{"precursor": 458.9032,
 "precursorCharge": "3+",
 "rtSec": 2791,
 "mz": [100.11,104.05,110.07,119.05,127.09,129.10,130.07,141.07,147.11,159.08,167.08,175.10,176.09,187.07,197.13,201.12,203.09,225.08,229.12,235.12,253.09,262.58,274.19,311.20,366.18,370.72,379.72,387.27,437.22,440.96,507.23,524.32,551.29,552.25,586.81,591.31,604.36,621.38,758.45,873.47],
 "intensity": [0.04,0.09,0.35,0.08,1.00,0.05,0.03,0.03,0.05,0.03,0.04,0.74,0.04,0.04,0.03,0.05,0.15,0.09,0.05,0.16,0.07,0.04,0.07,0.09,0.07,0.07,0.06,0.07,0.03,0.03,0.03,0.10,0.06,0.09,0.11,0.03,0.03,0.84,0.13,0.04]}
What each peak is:
| m/z | ion |
|---|---|
| 274.19 | y2 +VR |
| 387.27 | y3 +I |
| 524.32 | y4 +H |
| 621.38 | y5 +P |
| 311.20 | y5(2+) |
| 758.45 | y6 +H |
| 379.72 | y6(2+) |
| 873.47 | y7 +D |
| 551.29 | y9(2+) +DL |
| 586.81 | y10(2+) +A |
| 203.09 | b2 +AM |
| 604.36 | y5-NH3 |
| 159.08 | int AD-CO |
| 187.07 | int AD |
| 201.12 | int DL-CO |
| 229.12 | int DL |
| 235.12 | int HP |
| 253.09 | int DH |
| 366.18 | int LDH |
| 104.05 | M immonium |
| 110.07 | H immonium |
What it could be:
  AMADLDHPHIVR, almost certain, 99%
PTMs: none | Precursor error: +0.3 ppm | Explained intensity: 51% | Bond coverage: 8 of 11 | Measured neutral mass: 1373.688 Da | Residues the ladder does not order: A1-M2, D4-L5, V11-R12

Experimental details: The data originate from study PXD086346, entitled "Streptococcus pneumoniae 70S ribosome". The sample was sourced from Streptococcus pneumoniae TIGR4. Sample conditions: strain: TIGR4; material: purified 70S ribosome; genotype: wild type; extract: in-gel trypsin digest, three gel slices. Proteolytic enzyme: trypsin. Note that the instrument was Q Exactive HF.